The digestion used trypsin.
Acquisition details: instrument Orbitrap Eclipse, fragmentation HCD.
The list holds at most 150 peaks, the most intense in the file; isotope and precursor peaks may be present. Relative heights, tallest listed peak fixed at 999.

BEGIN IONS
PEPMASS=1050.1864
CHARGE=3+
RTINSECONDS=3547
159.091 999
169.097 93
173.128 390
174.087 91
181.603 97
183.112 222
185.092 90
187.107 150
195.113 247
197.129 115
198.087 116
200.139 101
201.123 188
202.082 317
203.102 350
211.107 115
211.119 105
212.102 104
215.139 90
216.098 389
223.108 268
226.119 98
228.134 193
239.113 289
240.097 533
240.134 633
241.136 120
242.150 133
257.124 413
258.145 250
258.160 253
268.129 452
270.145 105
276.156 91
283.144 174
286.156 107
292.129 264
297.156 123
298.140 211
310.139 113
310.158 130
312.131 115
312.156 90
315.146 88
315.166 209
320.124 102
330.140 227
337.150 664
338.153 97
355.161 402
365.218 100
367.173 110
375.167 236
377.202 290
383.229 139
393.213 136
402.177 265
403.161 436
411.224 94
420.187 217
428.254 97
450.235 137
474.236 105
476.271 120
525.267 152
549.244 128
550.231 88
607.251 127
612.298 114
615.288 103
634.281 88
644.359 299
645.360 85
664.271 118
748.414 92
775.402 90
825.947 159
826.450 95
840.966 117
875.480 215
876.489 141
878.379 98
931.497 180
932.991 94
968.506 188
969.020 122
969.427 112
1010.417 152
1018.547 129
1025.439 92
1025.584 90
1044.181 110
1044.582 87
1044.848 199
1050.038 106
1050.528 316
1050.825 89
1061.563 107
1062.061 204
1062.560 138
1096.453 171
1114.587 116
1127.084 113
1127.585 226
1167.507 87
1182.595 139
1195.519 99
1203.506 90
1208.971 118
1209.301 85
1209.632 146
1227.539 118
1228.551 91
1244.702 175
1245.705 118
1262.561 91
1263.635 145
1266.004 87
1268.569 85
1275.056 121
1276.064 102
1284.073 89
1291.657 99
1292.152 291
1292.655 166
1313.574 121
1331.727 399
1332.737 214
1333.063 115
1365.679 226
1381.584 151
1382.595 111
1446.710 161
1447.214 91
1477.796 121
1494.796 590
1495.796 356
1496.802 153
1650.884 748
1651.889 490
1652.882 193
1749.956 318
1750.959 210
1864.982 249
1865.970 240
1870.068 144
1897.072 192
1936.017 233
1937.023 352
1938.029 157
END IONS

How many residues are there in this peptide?
Peptide length = 29 residues.

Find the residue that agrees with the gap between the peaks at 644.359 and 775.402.
The gap amounts to 131.043; the matching residue is methionine (M) at residue mass 131.040.

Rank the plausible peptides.
QQYFGGSQMSVADVGVYSSLIRMPAVTEK - 99%

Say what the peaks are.
202.082 internal-GGS, 239.113 b2-H2O, 240.097 b2-NH3, 257.124 b2, 258.145 y2-H2O, 276.156 y2, 330.140 internal-GGSQ, 377.202 y3, 402.177 b3-H2O, 403.161 b3-NH3, 420.187 b3, 476.271 y4, 549.244 b4-H2O, 550.231 b4-NH3, 607.251 b5-NH3, 644.359 y6, 645.360 y6 isotope, 664.271 b6-NH3, 775.402 y7, 825.947 y15 2+, 826.450 y15 2+ isotope, 875.480 y16 2+, 878.379 b8-H2O, 931.497 y8, 932.991 y17 2+, 968.506 y18 2+, 1044.181 prec-H2O 3+, 1044.582 y9, 1061.563 y20 2+, 1062.061 y20 2+ isotope, 1062.560 y20 2+ 2nd isotope, 1096.453 b10-H2O, 1127.084 y21 2+, 1127.585 y21 2+ isotope, 1182.595 y22-NH3 2+, 1195.519 b11-H2O, 1244.702 y11, 1245.705 y11 isotope, 1291.657 y25 2+, 1292.152 y25 2+ isotope, 1292.655 y25 2+ 2nd isotope, 1331.727 y12, 1332.737 y12 isotope, 1381.584 b13-H2O, 1382.595 b13-H2O isotope, 1446.710 y27 2+, 1447.214 y27 2+ isotope, 1494.796 y13, 1495.796 y13 isotope, 1496.802 y13 2nd isotope, 1650.884 y15, 1651.889 y15 isotope, 1652.882 y15 2nd isotope, 1749.956 y16, 1750.959 y16 isotope, 1864.982 y17, 1865.970 y17 isotope, 1936.017 y18, 1937.023 y18 isotope, 1938.029 y18 2nd isotope

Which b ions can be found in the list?
b2 and b3.

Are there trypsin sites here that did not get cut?
Count: 1. Location: after R22.